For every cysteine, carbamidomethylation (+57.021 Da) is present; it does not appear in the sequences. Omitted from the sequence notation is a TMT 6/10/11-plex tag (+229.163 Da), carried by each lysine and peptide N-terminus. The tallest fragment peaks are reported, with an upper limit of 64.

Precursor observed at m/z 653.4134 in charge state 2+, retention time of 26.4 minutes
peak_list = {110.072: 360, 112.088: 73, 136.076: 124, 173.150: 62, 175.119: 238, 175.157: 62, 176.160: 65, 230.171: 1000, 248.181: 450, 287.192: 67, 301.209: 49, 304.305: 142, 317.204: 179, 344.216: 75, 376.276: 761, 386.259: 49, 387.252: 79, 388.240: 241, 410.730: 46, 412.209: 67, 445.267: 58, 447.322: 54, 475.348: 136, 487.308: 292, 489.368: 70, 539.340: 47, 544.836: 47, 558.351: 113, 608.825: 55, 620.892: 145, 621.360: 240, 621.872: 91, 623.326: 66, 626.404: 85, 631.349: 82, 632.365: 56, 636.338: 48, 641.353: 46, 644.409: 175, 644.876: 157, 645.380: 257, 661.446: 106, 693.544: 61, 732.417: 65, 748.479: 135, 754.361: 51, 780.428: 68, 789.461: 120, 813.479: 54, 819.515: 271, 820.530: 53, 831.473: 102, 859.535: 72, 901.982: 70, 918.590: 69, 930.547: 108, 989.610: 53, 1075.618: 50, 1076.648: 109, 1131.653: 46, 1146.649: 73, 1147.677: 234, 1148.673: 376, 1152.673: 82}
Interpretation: SAVASSVVK
Match confidence: 99%
Mods: only the fixed ones | Chemical formula: C52[13C]8H106N12[15N]2O17 | Monoisotopic mass: 1304.8069 Da | Share of listed intensity explained: 46% | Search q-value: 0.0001 | From protein: Histone deacetylase 7 (Hdac7, Q99P96)
Fragment annotation: 376.276 is y1, 475.348 is y2, 661.446 is y4, 748.479 is y5, 819.515 is y6, 918.590 is y7, 989.610 is y8, 317.204 is b1, 388.240 is b2, 487.308 is b3, 558.351 is b4, 645.380 is b5, 732.417 is b6, 831.473 is b7, 930.547 is b8, 813.479 is b7-H2O, 644.409 is prec-H2O²⁺, 230.171 is tag ion

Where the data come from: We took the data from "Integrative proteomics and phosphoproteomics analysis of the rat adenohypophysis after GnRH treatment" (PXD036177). Origin (species): Rattus norvegicus. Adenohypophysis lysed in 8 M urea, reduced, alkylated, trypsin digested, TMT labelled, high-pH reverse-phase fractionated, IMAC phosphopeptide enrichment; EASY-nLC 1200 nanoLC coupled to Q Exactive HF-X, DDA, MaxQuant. Sample conditions: material: adenohypophysis; multiplexed conditions: negative control and GnRH (gonadorelin) treated. The digestion used trypsin. Ions fragmented via HCD.